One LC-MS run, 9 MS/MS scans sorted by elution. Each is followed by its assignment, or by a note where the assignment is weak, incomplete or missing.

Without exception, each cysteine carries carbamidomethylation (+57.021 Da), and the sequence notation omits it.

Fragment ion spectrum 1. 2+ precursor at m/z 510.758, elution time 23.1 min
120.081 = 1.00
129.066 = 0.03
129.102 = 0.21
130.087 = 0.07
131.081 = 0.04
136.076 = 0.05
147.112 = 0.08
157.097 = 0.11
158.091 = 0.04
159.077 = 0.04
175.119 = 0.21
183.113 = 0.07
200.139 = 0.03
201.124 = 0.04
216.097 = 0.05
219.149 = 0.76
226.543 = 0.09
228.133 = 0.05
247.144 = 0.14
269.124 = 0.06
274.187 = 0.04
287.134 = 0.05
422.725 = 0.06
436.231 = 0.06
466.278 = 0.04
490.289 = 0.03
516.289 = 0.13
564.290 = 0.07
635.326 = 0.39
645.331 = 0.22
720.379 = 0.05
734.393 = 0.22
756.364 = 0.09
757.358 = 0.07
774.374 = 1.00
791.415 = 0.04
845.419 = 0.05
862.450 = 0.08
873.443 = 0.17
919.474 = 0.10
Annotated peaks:
175.119  y1 +R
274.187  y2 +V
516.289  y4 +NQ
645.331  y5 +E
774.374  y6 +E
873.443  y7 +V
247.144  b2 +FV
158.091  y1-NH3
756.364  y6-H2O
219.149  a2
120.081  immonium F
Best candidate: FVEENQVR
How sure: confident
Precursor neutral mass: 1019.501 Da | Residues the ladder does not order: N5-Q6
Further peaks fit a co-eluting peptide: VGAATETELK/2 at m/z 509.77, with y1 147.112, b2 157.097, b3 228.133, y4 490.289, y6 720.379, y7 791.415, y8 862.450, y9 919.474

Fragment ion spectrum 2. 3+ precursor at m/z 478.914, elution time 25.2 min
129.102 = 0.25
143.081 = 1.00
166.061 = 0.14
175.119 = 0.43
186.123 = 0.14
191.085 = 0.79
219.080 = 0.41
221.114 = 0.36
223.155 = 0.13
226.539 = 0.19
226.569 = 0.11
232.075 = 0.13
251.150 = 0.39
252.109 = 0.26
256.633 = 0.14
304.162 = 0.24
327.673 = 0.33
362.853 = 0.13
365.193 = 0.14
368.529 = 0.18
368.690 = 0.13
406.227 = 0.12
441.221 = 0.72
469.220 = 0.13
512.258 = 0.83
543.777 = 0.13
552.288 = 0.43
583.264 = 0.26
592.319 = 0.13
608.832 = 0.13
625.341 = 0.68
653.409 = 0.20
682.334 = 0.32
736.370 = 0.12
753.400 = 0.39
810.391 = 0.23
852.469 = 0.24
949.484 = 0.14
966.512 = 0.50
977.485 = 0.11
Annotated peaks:
175.119  y1 +R
304.162  y2 +E
441.221  y3 +H
221.114  y3²⁺
512.258  y4 +A
256.633  y4²⁺
625.341  y5 +L
753.400  y6 +Q
852.469  y7 +V
966.512  y8 +N
552.288  y9²⁺ +H
368.529  y9³⁺
608.832  y10²⁺ +L
219.080  b2 +SM
469.220  b4 +LH
583.264  b5 +N
682.334  b6 +V
810.391  b7 +Q
736.370  y6-NH3
368.690  y6-NH3²⁺
949.484  y8-NH3
543.777  y9-NH3²⁺
977.485  b9-NH3
191.085  a2
223.155  int. LH-CO
251.150  int. LH
252.109  int. HN
365.193  int. LHN
Best candidate: SMLHNVQLAHER
How sure: confident
Precursor neutral mass: 1433.720 Da | Residues the ladder does not order: S1-M2

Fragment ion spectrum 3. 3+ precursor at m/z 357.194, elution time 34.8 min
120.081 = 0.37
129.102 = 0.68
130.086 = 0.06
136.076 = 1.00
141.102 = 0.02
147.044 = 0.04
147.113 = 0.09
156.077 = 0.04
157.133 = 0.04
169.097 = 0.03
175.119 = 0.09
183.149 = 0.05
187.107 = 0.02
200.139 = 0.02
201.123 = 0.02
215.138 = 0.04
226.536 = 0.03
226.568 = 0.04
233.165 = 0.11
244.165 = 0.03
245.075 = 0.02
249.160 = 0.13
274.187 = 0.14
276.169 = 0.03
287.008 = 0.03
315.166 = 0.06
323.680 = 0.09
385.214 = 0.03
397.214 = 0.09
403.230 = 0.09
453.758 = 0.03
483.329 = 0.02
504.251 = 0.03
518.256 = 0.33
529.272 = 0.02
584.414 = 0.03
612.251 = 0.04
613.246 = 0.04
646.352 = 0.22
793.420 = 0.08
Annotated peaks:
175.119  y1 +R
274.187  y2 +V
403.230  y3 +E
518.256  y4 +D
646.352  y5 +K
323.680  y5²⁺
793.420  y6 +F
397.214  y6²⁺
453.758  y7²⁺ +L
315.166  y5-NH3²⁺
249.160  a2
245.075  int. DE
276.169  int. FK
120.081  immonium F
136.076  immonium Y
Best candidate: YLFKDEVR
How sure: confident
Precursor neutral mass: 1068.560 Da | Residues the ladder does not order: none

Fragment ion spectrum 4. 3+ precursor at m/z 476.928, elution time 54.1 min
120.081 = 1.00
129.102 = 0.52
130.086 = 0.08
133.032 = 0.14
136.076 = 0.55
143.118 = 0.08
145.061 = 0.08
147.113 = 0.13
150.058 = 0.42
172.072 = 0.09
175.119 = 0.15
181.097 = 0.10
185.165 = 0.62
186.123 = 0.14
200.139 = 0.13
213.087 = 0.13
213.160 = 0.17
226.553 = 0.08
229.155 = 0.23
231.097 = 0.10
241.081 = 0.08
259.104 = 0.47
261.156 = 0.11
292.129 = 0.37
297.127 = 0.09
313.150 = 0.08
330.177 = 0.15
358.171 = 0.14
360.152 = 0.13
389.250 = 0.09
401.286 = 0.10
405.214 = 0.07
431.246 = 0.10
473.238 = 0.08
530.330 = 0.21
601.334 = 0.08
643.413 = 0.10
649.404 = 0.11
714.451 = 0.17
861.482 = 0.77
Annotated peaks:
175.119  y1 +R
401.286  y3 +LL
530.330  y4 +E
643.413  y5 +I
714.451  y6 +A
241.081  b2-H2O
231.097  a2
Best candidate: EEAEQKAIELLR
How sure: fairly confident
Precursor neutral mass: 1427.762 Da | Residues the ladder does not order: E1-K6

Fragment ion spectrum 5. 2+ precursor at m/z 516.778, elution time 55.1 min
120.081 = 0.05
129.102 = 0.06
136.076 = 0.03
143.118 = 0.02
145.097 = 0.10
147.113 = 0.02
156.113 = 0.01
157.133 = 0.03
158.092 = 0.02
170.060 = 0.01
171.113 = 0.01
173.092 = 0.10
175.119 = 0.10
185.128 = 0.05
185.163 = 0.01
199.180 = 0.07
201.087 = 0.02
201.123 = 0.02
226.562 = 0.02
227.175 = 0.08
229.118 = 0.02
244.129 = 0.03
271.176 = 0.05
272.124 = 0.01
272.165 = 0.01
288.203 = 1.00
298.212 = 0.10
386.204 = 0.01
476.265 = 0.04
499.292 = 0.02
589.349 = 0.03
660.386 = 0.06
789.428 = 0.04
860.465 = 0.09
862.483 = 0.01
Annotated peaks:
175.119  y1 +R
476.265  y4 +GLM
589.349  y5 +L
660.386  y6 +A
789.428  y7 +E
860.465  y8 +A
173.092  b2 +TA
244.129  b3 +A
158.092  y1-NH3
145.097  a2
272.124  int. AAE
Best candidate: TAAEALGLMR
How sure: confident
Precursor neutral mass: 1031.541 Da | Residues the ladder does not order: T1-A2, G7-M9

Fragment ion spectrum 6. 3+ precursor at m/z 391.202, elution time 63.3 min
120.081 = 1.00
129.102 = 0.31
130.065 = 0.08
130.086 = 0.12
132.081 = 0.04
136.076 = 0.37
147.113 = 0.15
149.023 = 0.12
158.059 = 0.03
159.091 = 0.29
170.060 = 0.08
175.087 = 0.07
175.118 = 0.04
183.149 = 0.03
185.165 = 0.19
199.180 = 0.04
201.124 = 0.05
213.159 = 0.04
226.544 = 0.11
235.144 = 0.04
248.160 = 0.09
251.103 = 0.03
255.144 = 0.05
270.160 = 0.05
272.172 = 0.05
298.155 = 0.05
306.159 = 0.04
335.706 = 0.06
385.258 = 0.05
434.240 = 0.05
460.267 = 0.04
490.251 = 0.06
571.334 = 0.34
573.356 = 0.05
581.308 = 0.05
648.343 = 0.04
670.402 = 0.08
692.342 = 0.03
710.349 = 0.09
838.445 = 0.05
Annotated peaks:
147.113  y1 +K
248.160  y2 +T
434.240  y3 +W
581.308  y4 +F
710.349  y5 +E
838.445  y6 +K
129.102  y1-H2O
130.086  y1-NH3
692.342  y5-H2O
306.159  a2
120.081  immonium F
159.091  immonium W
Best candidate: FWKEFWTK
How sure: confident
Precursor neutral mass: 1170.584 Da | Residues the ladder does not order: F1-W2

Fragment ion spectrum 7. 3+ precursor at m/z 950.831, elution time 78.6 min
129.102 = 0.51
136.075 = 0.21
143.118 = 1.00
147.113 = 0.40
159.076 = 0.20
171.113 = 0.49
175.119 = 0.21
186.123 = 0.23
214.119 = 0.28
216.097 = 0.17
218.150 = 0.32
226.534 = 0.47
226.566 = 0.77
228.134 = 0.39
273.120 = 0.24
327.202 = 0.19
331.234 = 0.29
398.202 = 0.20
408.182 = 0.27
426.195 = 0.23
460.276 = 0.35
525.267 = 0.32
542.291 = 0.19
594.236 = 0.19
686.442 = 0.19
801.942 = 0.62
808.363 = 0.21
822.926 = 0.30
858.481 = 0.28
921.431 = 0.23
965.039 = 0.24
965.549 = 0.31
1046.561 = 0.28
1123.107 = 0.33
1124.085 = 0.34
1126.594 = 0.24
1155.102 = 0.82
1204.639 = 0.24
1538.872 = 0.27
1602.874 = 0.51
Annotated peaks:
147.113  y1 +K
218.150  y2 +A
331.234  y3 +I
460.276  y4 +E
686.442  y6 +LI
1602.874  y14
801.942  y14²⁺
858.481  y15²⁺ +L
965.039  y18²⁺ +GGV
1046.561  y19²⁺ +Y
1126.594  y20²⁺ +C
1155.102  y21²⁺ +G
1204.639  y22²⁺ +V
171.113  b2 +GI
228.134  b3 +G
542.291  b6 +TNV
129.102  y1-H2O
1538.872  y14-CH4SO
426.195  b5-NH3
525.267  b6-NH3
143.118  a2
159.076  int. GT
186.123  int. NV-CO
214.119  int. NV
216.097  int. TN
273.120  int. GTN
327.202  int. PTK
136.075  immonium Y
965.549  y18²⁺+i
Best candidate: GIGTNVGCYGGVLPTKENM(+15.99)TVLIEIAK
How sure: confident
Precursor neutral mass: 2849.471 Da | Residues the ladder does not order: G1-I2, T4-N5, G10-V12, P14-V21

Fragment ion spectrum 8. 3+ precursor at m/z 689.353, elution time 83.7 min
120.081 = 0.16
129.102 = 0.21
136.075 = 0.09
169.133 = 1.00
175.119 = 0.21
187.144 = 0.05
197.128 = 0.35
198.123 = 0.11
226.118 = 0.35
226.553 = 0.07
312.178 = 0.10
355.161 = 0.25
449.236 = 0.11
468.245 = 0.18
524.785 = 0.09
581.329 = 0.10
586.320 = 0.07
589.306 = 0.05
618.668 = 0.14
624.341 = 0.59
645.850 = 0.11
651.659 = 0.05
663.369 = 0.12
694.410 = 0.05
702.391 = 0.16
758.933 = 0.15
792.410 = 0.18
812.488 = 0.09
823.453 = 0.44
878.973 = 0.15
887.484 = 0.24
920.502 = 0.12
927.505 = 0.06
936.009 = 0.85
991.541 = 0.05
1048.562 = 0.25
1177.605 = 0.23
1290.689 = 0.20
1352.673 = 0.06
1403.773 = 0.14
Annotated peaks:
175.119  y1 +R
1352.673  y11
651.659  y16³⁺
120.081  immonium F
136.075  immonium Y
Best candidate: LPQDFISEEDIEKYALR
How sure: tentative
Precursor neutral mass: 2065.037 Da

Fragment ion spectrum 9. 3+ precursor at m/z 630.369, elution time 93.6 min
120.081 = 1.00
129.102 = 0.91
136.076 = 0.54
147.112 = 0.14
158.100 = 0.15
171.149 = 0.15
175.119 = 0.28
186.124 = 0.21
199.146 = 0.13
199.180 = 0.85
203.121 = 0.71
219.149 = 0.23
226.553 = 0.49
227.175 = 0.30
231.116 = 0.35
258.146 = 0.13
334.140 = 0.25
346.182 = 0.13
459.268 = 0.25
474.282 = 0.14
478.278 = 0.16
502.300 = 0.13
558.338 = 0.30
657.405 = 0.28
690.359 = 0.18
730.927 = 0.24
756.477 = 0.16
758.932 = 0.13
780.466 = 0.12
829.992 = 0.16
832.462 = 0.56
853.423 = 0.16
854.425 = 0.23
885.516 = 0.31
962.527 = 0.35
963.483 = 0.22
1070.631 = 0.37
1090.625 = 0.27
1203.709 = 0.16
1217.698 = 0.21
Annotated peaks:
175.119  y1 +R
478.278  y4 +GVF
962.527  y8
1090.625  y9 +K
1203.709  y10 +L
730.927  y13²⁺ +TGV
780.466  y14²⁺ +V
829.992  y15²⁺ +V
231.116  b2 +MV
203.121  a2
258.146  int. VTG
120.081  immonium F
Best candidate: MVVVTGVLKEEIIGVFR
How sure: confident
Precursor neutral mass: 1888.085 Da | Residues the ladder does not order: M1-V2, T5-V7, E10-I13, G14-F16

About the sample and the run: Organism of origin: Fervidobacterium pennivorans DSM 9078. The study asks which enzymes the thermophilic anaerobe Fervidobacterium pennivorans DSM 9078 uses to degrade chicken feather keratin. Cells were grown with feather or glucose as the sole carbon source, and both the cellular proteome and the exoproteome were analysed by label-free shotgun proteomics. The sample: strain: DSM 9078; genome: CP003260. The digestion used trypsin. Data were collected on Orbitrap Exploris 480.